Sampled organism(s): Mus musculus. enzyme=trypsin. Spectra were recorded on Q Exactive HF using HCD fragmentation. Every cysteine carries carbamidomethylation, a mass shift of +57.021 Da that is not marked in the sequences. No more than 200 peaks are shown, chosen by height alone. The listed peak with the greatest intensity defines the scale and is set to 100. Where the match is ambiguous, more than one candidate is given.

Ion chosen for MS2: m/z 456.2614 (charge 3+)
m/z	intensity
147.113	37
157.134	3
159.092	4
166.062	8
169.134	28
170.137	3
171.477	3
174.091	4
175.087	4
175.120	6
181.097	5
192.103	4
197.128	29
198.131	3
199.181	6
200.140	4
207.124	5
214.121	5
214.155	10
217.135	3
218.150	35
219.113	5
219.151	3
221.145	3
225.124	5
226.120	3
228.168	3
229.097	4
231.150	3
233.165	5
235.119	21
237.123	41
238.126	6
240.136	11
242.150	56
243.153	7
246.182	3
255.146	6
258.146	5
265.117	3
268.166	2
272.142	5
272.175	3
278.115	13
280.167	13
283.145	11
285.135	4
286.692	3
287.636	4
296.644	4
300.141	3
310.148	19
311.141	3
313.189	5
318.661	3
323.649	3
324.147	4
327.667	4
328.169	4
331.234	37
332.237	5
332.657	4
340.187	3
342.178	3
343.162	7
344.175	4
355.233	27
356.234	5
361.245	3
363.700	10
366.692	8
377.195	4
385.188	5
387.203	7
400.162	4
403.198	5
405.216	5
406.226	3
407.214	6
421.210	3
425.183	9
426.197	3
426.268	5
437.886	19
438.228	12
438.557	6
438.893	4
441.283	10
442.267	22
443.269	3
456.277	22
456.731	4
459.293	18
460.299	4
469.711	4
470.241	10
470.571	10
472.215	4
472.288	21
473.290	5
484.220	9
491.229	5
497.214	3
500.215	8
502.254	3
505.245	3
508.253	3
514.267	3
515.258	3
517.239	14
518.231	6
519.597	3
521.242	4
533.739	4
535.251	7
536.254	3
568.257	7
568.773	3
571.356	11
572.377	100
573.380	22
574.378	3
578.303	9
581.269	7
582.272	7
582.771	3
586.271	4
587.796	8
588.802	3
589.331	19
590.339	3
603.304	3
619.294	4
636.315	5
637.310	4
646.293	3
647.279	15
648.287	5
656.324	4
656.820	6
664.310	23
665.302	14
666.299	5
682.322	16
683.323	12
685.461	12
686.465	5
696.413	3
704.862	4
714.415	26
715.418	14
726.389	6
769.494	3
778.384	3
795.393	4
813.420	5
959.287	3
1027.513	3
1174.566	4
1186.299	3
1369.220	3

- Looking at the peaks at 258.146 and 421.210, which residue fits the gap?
  The residue mass of tyrosine (Y) is 163.063, which matches the gap of 163.064.

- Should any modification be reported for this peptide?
  The answer is no.

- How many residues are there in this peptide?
  11 residues long.

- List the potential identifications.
  EKYNFILQIAK
Estimated confidence: 0.99

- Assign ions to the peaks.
  147.113 (y_1), 200.140 (y_2-H2O), 218.150 (y_2), 219.151 (y_2 M+1), 240.136 (b_2-H2O), 258.146 (b_2), 286.692 (y_5²⁺), 313.189 (internal QIA), 331.234 (y_3), 332.237 (y_3 M+1), 332.657 (b_5-H2O²⁺), 355.233 (internal ILQ), 356.234 (internal ILQ M+1), 403.198 (b_3-H2O), 421.210 (b_3), 425.183 (internal YNF), 426.268 (internal LQIA), 441.283 (y_4-H2O), 442.267 (y_4-NH3), 443.269 (y_4-NH3 M+1), 459.293 (y_4), 460.299 (y_4 M+1), 517.239 (b_4-H2O), 535.251 (b_4), 536.254 (b_4 M+1), 572.377 (y_5), 573.380 (y_5 M+1), 574.378 (y_5 M+2), 664.310 (b_5-H2O), 682.322 (b_5), 683.323 (b_5 M+1), 685.461 (y_6), 686.465 (y_6 M+1), 778.384 (b_6-NH3)
Probable co-eluting peptide: TYFPHFDVSHGSAQVK/4 at m/z 455.72, with 246.182 (y_2), 265.117 (b_2), 589.331 (y_6), 726.389 (y_7), 813.420 (y_8), 1027.513 (y_10)